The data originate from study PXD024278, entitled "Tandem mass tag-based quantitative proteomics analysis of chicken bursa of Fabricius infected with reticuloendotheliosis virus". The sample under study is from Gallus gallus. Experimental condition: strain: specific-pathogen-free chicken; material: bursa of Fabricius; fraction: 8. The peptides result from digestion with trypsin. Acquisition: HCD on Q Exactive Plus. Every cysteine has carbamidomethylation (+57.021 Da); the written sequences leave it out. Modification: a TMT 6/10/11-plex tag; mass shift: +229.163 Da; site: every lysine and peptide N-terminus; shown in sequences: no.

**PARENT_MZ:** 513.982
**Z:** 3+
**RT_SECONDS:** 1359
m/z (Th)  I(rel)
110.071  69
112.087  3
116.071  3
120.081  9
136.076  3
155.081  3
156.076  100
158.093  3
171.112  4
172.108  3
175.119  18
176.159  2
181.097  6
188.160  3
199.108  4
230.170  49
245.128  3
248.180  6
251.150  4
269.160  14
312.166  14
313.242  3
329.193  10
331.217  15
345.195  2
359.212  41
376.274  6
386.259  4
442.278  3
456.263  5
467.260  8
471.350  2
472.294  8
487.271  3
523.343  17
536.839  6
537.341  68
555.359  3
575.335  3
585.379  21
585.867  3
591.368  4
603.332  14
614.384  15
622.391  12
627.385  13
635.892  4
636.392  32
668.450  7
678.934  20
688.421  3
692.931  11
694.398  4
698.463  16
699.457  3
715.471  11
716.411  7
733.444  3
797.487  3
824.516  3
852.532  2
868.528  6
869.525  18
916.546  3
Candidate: EPFIKPTLH
Posterior probability: 99%
Formula: C68[13C]8H120N14[15N]2O17
Theoretical neutral mass: 1538.9226 Da
Matched intensity: 66%
Bonds covered: 8 of 8
Measured neutral mass: 1538.924 Da
Termini: one end was not made by the enzyme
Order not shown by the fragments: none
Annotated peaks: 156.076 (y1), 269.160 (y2), 467.260 (y4), 824.516 (y5), 591.368 (y8^2+), 359.212 (b1), 456.263 (b2), 603.332 (b3), 716.411 (b4), 537.341 (b5^2+), 585.867 (b6^2+), 636.392 (b7^2+), 692.931 (b8^2+), 251.150 (y2-H2O), 627.385 (b7-H2O^2+), 331.217 (a1), 575.335 (a3), 688.421 (a4), 171.112 (PT-CO internal), 181.097 (PT-H2O internal), 199.108 (PT internal), 245.128 (PF internal), 471.350 (IK internal), 715.471 (PFIK internal), 110.071 (imm H), 120.081 (imm F), 230.170 (tag ion)